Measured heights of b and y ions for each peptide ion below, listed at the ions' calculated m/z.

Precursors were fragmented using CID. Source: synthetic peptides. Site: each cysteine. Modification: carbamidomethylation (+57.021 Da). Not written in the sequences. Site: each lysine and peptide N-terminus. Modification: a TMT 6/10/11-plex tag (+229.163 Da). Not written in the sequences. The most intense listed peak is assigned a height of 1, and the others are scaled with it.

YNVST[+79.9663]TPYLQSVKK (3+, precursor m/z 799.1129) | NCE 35
367.270 0.03 y2(2+) | 376.276 0.15 y1 | 393.234 0.04 b1 | 416.805 0.02 y3(2+) | 460.321 0.05 y4(2+) | 507.276 0.06 b2
524.350 0.05 y5(2+) | 580.892 0.05 y6(2+) | 606.345 0.09 b3 | 662.424 0.03 y7(2+) | 693.377 0.06 b4 | 710.950 0.26 y8(2+)
733.534 0.10 y2 | 761.474 1.00 y9(2+) | 832.602 0.05 y3 | 851.981 0.01 y10(2+) | 895.497 0.05 y11(2+) | 919.634 0.09 y4
945.031 0.05 y12(2+) | 975.439 0.01 b6 | 1002.053 0.03 y13(2+) | 1010.531 0.04 b13(2+) | 1047.693 0.04 y5 | 1072.491 0.04 b7
1160.777 0.01 y6 | 1323.840 0.01 y7 | 1348.639 0.01 b9 | 1420.893 0.02 y8

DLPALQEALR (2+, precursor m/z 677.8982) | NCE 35
288.203 0.01 y2 | 345.197 0.66 b1 | 359.240 0.18 y3 | 458.281 0.40 b2 | 488.283 0.03 y4 | 555.334 0.02 b3
616.341 0.04 y5 | 626.371 0.25 b4 | 729.425 0.05 y6 | 739.455 0.20 b5 | 800.462 0.04 y7 | 867.514 0.12 b6
897.515 1.00 y8 | 996.556 0.27 b7 | 1010.599 0.45 y9 | 1067.593 0.16 b8 | 1180.677 0.15 b9

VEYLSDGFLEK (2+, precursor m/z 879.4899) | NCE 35
329.239 0.10 b1 | 376.276 0.20 y1 | 458.281 0.28 b2 | 505.318 0.12 y2 | 618.402 0.12 y3 | 621.345 0.25 b3
734.429 0.23 b4 | 765.471 0.05 y4 | 821.461 0.10 b5 | 822.492 1.00 y5 | 936.488 0.83 b6 | 937.519 0.58 y6
993.509 0.06 b7 | 1024.551 0.29 y7 | 1137.635 0.14 y8 | 1140.578 0.10 b8 | 1253.661 0.07 b9 | 1300.699 0.15 y9
1382.704 0.12 b10 | 1429.741 0.11 y10

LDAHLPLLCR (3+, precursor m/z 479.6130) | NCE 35
329.689 0.35 y5(2+) | 333.692 1.00 b4(2+) | 335.150 0.04 y2 | 386.231 0.08 y6(2+) | 390.234 0.70 b5(2+) | 438.761 0.01 b6(2+)
448.234 0.06 y3 | 454.760 0.01 y7(2+) | 458.281 0.31 b2 | 490.279 0.18 y8(2+) | 495.303 0.02 b7(2+) | 529.318 0.10 b3
551.845 0.01 b8(2+) | 561.318 0.04 y4 | 658.370 0.98 y5 | 666.377 0.22 b4 | 771.455 0.08 y6 | 779.461 0.13 b5

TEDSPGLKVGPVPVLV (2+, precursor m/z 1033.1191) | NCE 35
331.218 0.01 b1 | 427.292 0.06 y4 | 460.260 0.05 b2 | 568.884 0.01 y9(2+) | 575.287 0.58 b3 | 623.413 0.01 y6
643.871 0.17 b8(2+) | 653.937 0.01 y11(2+) | 662.319 0.08 b4 | 680.434 0.06 y7 | 693.406 0.18 b9(2+) | 702.463 0.02 y12(2+)
721.916 0.16 b10(2+) | 745.979 0.03 y13(2+) | 759.372 0.05 b5 | 770.443 0.09 b11(2+) | 779.503 0.04 y8 | 803.492 0.08 y14(2+)
816.394 0.04 b6 | 819.977 0.68 b12(2+) | 868.014 0.04 y15(2+) | 868.503 0.14 b13(2+) | 918.038 1.00 b14(2+) | 929.478 0.06 b7
974.580 0.89 b15(2+) | 1136.760 0.05 y9 | 1249.844 0.02 y10 | 1286.736 0.10 b8 | 1306.866 0.03 y11 | 1385.804 0.13 b9
1403.919 0.06 y12 | 1442.826 0.04 b10 | 1490.951 0.24 y13 | 1605.978 0.02 y14 | 1638.947 0.12 b12 | 1735.020 0.01 y15

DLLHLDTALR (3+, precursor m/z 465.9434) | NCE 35
175.119 0.04 y1 | 288.203 0.02 y2 | 345.197 0.10 b1 | 354.716 1.00 b4(2+) | 359.240 0.04 y3 | 411.258 0.18 b5(2+)
413.233 0.31 y7(2+) | 458.281 0.09 b2 | 468.771 0.01 b6(2+) | 519.295 0.05 b7(2+) | 526.317 0.09 y9(2+) | 554.814 0.08 b8(2+)
571.365 0.72 b3 | 575.315 0.56 y5 | 611.356 0.03 b9(2+) | 688.399 0.51 y6 | 708.424 0.09 b4 | 825.458 0.02 y7

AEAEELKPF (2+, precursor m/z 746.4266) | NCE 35
301.207 0.03 b1 | 430.250 0.06 b2 | 501.287 0.03 b3 | 615.361 1.00 b7(2+) | 620.397 0.04 y3 | 630.330 0.07 b4
663.887 0.08 b8(2+) | 733.481 0.05 y4 | 759.372 0.08 b5 | 862.524 0.04 y5 | 872.456 0.08 b6 | 991.566 0.03 y6
1062.603 0.05 y7 | 1191.646 0.03 y8 | 1229.714 0.02 b7

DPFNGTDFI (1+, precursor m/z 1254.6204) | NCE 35
442.250 0.01 b2 | 589.318 0.05 b3 | 703.361 0.19 b4 | 760.383 0.07 b5 | 861.430 0.08 b6 | 910.430 0.26 y8
976.457 1.00 b7 | 1123.526 0.36 b8

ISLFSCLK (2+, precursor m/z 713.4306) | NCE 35
343.254 0.31 b1 | 376.276 0.27 y1 | 430.286 0.20 b2 | 442.249 0.02 y5(2+) | 489.360 0.13 y2 | 542.307 0.02 y7(2+)
543.370 0.28 b3 | 649.390 0.54 y3 | 690.439 0.55 b4 | 736.422 0.51 y4 | 777.471 0.16 b5 | 883.491 0.44 y5
937.501 0.11 b6 | 996.575 0.26 y6 | 1050.586 0.16 b7 | 1083.607 1.00 y7